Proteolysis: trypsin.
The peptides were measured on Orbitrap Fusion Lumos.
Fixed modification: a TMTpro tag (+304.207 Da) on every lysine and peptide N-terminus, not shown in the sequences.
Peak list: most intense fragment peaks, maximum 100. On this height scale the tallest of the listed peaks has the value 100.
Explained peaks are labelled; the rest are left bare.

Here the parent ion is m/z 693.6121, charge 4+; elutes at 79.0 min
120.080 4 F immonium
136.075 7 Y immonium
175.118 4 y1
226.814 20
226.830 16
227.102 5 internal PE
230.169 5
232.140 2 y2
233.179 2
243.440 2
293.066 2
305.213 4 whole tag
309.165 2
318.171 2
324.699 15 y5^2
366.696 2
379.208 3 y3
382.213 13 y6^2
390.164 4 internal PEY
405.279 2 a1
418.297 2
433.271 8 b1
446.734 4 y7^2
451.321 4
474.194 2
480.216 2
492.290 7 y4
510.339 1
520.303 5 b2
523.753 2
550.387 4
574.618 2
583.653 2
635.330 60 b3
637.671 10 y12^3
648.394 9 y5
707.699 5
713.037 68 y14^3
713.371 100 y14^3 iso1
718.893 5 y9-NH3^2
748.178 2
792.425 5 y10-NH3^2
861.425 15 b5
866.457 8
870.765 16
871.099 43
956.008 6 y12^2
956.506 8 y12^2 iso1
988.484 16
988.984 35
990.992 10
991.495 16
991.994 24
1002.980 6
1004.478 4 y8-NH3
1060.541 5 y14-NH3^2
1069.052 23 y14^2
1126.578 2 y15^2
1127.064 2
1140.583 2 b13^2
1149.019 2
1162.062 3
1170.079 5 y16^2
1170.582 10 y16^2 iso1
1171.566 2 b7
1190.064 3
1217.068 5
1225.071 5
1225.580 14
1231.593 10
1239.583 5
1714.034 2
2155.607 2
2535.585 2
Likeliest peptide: QSDPEYFFKEEDRLFGR
Probability: 99%
Formula: C114[13C]14H189N27[15N]4O37
Theoretical neutral mass: 2770.4212 Da
Error: -0.7 ppm
Explained intensity: 58%
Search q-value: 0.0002